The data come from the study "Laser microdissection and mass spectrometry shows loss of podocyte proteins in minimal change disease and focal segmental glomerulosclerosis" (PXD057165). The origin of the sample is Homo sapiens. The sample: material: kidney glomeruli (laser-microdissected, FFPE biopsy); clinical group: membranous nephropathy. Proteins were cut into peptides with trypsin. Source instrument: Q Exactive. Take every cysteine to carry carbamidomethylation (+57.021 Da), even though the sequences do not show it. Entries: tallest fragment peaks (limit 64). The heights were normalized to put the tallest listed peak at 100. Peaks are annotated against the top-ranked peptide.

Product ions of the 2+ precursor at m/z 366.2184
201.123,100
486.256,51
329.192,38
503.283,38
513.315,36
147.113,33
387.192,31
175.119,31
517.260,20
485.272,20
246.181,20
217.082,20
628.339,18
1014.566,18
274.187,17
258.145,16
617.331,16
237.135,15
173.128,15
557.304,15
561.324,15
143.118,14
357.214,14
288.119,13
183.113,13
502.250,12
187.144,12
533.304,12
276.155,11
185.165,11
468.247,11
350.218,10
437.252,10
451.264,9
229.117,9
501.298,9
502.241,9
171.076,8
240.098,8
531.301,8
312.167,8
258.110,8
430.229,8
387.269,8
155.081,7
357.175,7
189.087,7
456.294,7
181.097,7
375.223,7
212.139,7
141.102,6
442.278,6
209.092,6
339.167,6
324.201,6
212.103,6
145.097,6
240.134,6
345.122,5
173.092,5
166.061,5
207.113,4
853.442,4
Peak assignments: y1 +K (147.113); y2 +V (246.181); y3 +E (375.223); y5 +SV (561.324); b3 +IGS (258.145); b4 +V (357.214); b5 +E (486.256); b3-H2O (240.134); b5-H2O (468.247); a2 (143.118)
Top hit: IGSVEVK
How sure: probable, 90%
Theoretical neutral mass: 730.4225 Da
Error: -0.4 ppm
Explained intensity: 20%
Bonds covered: 5 of 6
Neutral mass: 730.422 Da
Residues whose order the peaks leave open: I1-G2